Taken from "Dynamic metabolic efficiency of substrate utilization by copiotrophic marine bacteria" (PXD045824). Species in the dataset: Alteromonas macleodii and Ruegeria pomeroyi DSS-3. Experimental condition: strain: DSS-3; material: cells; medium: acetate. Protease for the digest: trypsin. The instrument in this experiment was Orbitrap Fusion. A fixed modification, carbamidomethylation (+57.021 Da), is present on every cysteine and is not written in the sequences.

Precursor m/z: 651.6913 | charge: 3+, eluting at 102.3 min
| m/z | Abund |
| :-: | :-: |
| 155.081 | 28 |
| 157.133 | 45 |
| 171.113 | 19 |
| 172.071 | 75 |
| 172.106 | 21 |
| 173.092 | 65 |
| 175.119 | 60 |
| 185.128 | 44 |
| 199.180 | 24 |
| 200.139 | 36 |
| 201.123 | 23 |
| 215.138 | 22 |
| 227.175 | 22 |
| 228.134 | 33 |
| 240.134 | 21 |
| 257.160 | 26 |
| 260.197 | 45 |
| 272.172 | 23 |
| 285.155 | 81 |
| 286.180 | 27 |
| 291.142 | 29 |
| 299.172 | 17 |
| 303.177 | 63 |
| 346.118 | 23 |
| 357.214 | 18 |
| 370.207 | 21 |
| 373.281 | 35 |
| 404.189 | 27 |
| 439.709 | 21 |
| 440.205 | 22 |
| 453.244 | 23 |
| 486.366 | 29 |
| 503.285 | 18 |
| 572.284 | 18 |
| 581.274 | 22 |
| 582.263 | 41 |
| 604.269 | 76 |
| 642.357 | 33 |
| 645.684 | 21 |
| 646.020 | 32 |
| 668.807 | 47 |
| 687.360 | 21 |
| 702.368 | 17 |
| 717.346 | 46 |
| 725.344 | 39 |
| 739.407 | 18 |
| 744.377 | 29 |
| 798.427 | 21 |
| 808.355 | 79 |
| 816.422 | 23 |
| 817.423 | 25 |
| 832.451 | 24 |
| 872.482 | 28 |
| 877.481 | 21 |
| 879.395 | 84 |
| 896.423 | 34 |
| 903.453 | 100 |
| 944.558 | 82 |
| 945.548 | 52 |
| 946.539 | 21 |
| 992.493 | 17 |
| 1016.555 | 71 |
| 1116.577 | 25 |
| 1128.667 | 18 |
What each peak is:
172.11,a2
260.20,y2
291.14,b6-H2O++
346.12,internal-GCQ
373.28,y3
404.19,b8-H2O++
439.71,b9-H2O++
440.21,b9-NH3++
486.37,y4
581.27,b6-H2O
582.26,b6-NH3
645.68,parent-H2O+++
646.02,parent-NH3+++
668.81,b13-H2O++
725.34,b14-H2O++
808.36,b8-NH3
877.48,y16++
879.40,b9-NH3
896.42,b9
944.56,y8
992.49,b10-NH3
1128.67,y10
Match: QAGARDPEALGCQILLLK
Certainty: fairly high, 90%
PTMs: only the fixed ones | Chemical formula: C84H145N25O26S | Calculated mass: 1952.0513 Da | Precursor error: +0.4 ppm | Bond coverage: 7 of 17 | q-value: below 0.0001 | Protein: Transcriptional regulator, TetR family (SPOA0423, Q5LKF8) | Position in protein: 138-155 | Order taken from the database: Q1-A2, G3-E8, G11-I14, L17-K18
Further peaks fit a co-eluting peptide: GNLLSVLGEDGAR/2 at m/z 650.85, with b2 172.07, y1 175.12, b3 285.16, y3 303.18, y6 604.27, y8 816.42, y9 903.45